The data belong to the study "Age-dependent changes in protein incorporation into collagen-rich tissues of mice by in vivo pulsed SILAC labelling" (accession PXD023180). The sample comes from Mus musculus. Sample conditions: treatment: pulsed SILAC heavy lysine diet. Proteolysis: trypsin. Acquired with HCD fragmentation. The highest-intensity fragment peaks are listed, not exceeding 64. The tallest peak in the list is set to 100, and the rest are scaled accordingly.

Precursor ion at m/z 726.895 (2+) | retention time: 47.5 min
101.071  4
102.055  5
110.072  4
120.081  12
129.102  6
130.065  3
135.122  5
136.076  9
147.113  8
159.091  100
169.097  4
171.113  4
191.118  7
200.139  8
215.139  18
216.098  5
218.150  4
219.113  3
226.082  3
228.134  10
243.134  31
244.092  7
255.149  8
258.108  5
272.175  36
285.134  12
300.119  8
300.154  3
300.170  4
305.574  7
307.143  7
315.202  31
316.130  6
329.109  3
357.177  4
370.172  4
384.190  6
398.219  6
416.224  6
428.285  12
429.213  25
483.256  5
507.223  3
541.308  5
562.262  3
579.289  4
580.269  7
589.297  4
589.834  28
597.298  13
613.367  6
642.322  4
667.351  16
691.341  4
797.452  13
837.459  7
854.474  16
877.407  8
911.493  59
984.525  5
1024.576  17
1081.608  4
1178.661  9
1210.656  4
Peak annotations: 101.071 immonium Q, 102.055 immonium E, 129.102 y(1)-H2O, 147.113 y(1), 159.091 immonium W, 169.097 internal PA, 171.113 internal IG, 200.139 y(2)-H2O, 215.139 a(2), 218.150 y(2), 228.134 internal IGG, 243.134 b(2), 272.175 internal WI-CO, 300.170 internal WI, 315.202 y(3), 316.130 internal EW, 370.172 internal PSGQ, 428.285 y(4), 429.213 b(3), 483.256 internal PSGQL, 613.367 y(6), 797.452 y(8), 854.474 y(9), 911.493 y(10), 1024.576 y(11), 1210.656 y(12)
Call: LEWIGGPSGQLPAK (firm)
PTMs: none | Molecular formula: C67H105N17O19 | Monoisotopic mass: 1451.7773 Da | Matched intensity: 63% | From protein: Basement membrane-specific heparan sulfate proteoglycan core protein (Hspg2, Q05793) | Protein's organism: Mus musculus | Neutral mass: 1451.775 Da